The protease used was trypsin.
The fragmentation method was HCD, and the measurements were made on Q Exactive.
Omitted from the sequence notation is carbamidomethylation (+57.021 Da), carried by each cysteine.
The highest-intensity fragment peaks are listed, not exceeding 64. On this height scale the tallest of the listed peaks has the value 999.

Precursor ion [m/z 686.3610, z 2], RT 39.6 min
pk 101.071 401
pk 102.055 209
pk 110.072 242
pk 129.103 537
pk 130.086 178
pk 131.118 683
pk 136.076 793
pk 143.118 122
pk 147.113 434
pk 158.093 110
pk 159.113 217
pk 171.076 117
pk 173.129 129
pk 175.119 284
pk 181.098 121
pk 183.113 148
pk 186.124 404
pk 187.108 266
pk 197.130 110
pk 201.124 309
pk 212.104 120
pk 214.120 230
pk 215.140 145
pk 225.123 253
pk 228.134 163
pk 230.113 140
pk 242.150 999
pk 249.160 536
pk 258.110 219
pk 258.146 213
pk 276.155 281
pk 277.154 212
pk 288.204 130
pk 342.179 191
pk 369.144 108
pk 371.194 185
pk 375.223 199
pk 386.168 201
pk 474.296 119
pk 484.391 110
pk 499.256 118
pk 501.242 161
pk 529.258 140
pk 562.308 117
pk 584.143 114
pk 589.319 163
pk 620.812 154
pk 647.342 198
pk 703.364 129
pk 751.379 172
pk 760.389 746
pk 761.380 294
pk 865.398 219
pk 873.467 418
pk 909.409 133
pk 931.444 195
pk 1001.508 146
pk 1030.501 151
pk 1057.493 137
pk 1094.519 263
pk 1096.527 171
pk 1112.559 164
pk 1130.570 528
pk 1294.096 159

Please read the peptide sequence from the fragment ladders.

Precursor at m/z 686.3610 and 2+, hence neutral mass 1370.707 Da.

y ions: C-terminus first, starting mass water plus a proton (19.018):
y1 147.113: +128.095 = K
y2 276.155: +129.042 = E
y3 375.223: +99.068 = V
y4 474.296: +99.073 = V
y5 589.319: +115.023 = D
y6 703.364: +114.045 = N
y7 760.389: +57.025 = G
y8 873.467: +113.078 = L/I
y10 1130.570: +257.103 = a mass that would fit A + W, or C(+57.02) + P, or E + Q
Between the last y ion and the whole peptide (MH+): 241.14 = a mass that would fit L/I + Q

Here is the b series, read from the N-terminus and starting from a proton (1.007):
b2 242.150: +241.143 = a mass that would fit L/I + Q
b3 371.194: +129.044 = E
b4 499.256: +128.062 = Q

Partial sequence: [241.143 Da]EQLGNDVVEK. Mass does not tell L from I, so L stands for either.

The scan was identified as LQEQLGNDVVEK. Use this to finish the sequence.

Gap 241.143 -> LQ (241.143)
Peptide mass: 1370.704 Da (calculated).

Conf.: 99%
Fragment matches:
242.150 → b2
760.389 → y7
129.103 → y1-H2O
1130.570 → y10
147.113 → y1
873.467 → y8
101.071 → imm(Q)
276.155 → y2
225.123 → b2-NH3
258.146 → y2-H2O
102.055 → imm(E)
386.168 → int QEQ
375.223 → y3
371.194 → b3
130.086 → y1-NH3
1112.559 → y10-H2O
589.319 → y5
620.812 → y11-H2O^2
703.364 → y6
474.296 → y4
499.256 → b4